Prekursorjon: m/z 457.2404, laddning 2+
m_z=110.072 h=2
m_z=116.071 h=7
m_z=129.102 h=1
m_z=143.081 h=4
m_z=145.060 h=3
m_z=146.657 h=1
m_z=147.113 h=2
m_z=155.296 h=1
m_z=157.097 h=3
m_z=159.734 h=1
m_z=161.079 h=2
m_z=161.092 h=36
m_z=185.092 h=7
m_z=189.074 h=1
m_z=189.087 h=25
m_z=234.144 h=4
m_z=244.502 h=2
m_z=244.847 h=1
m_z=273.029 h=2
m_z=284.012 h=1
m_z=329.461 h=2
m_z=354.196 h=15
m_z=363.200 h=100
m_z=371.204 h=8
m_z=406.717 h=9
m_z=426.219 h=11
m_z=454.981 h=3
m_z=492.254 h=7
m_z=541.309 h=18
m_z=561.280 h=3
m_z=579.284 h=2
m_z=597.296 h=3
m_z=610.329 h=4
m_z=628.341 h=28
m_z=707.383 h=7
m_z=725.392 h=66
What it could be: {"TSPSGLHSK": 0.99}
Share of listed intensity explained: 87% | Protein match: DNA-directed RNA polymerase III subunit RPC5 (POLR3E, Q9NVU0) | Organism: Homo sapiens | Measured neutral mass: 912.466 Da
Marked peaks: 110.072 = Imm-H, 129.102 = y1-H2O, 145.060 = SG internal, 147.113 = y1, 157.097 = SP-CO internal, 161.092 = a2, 185.092 = SP internal, 189.087 = b2, 234.144 = y2, 354.196 = y7-H2O 2+, 363.200 = y7 2+, 371.204 = y3, 406.717 = y8 2+, 492.254 = PSGLH internal, 541.309 = y5, 610.329 = y6-H2O, 628.341 = y6, 707.383 = y7-H2O, 725.392 = y7

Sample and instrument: Sample from Homo sapiens. The data were collected using HCD fragmentation.